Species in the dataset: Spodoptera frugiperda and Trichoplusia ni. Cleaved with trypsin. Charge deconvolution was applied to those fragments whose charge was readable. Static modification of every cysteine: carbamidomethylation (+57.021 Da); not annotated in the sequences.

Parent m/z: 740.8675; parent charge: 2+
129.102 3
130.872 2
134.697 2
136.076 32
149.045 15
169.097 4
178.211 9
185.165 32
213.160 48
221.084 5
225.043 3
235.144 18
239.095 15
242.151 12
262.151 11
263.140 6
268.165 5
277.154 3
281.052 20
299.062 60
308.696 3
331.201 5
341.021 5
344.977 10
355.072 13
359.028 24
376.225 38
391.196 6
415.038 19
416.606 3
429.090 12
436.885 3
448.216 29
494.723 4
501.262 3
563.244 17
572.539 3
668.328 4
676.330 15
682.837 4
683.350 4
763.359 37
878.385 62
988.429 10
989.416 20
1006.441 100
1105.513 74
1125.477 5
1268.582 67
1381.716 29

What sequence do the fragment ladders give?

The precursor ion (m/z 740.8675, charge 2+) has a neutral mass of 1479.720 Da.

Series: y; read from: C-terminus; start: water plus a proton (19.018):
y2 262.151: +243.133 = a gap, perhaps D + K, or R + S
y3 391.196: +129.045 = E
y4 448.216: +57.020 = G
y5 563.244: +115.028 = D
y6 676.330: +113.086 = L/I
y7 763.359: +87.029 = S
y8 878.385: +115.026 = D
y9 1006.441: +128.056 = Q
y10 1105.513: +99.072 = V
y11 1268.582: +163.069 = Y
Last y -> MH+ (whole peptide): 212.15 = a gap, perhaps L/I + V

b ladder from the N-terminus, baseline proton = 1.007:
b2 213.160: +212.153 = a gap, perhaps L/I + V
b3 376.225: +163.065 = Y

That gives <gap 212.153>YVQDSLDGE<gap 243.133>; these steps do not settle the rest. L = Leu or Ile.

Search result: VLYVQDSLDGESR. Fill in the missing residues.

212.153 Da is VL, whose residues add up to 212.152.
243.133 Da is SR, whose residues add up to 243.133.
The whole peptide comes to 1479.721 Da, against 1479.720 measured.

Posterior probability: 99%
Marked peaks:
136.076,imm Y
185.165,a2
213.160,b2
235.144,internal-YV-CO
262.151,y2
263.140,internal-YV
277.154,internal-LY
376.225,b3
391.196,y3
448.216,y4
494.723,y9-H2O²⁺
563.244,y5
676.330,y6
763.359,y7
878.385,y8
988.429,y9-H2O
989.416,y9-NH3
1006.441,y9
1105.513,y10
1268.582,y11